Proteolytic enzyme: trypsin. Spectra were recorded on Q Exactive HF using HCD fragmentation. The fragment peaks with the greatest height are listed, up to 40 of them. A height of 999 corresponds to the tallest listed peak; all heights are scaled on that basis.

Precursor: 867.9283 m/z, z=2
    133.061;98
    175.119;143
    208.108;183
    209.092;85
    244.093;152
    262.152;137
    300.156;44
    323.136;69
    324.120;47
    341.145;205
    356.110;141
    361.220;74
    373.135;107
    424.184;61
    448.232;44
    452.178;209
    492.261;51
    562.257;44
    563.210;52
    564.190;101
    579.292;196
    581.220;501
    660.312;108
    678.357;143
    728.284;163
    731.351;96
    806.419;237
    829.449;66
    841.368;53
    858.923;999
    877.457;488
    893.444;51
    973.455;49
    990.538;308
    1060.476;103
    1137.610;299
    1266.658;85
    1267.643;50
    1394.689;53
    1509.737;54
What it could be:
* QPDQEFLAQVSMVSR - very high
Mods: none | Matched intensity: 81% | Observed mass: 1733.842 Da
Peak annotations: parent-H2O++ 858.923, b5-NH3+ 581.220, y8+ 877.457, y9+ 990.538, y10+ 1137.610, y7+ 806.419, b4-NH3+ 452.178, b3+ 341.145, y5+ 579.292, b2-H2O+ 208.108, b6-NH3+ 728.284, int(DQ) 244.093, y1+ 175.119, y6+ 678.357, y2+ 262.152, int(DQE) 373.135, b2-NH3+ 209.092, y11+ 1266.658, y3+ 361.220, b3-H2O+ 323.136, y13+ 1509.737, b7-NH3+ 841.368, y4+ 492.261, b3-NH3+ 324.120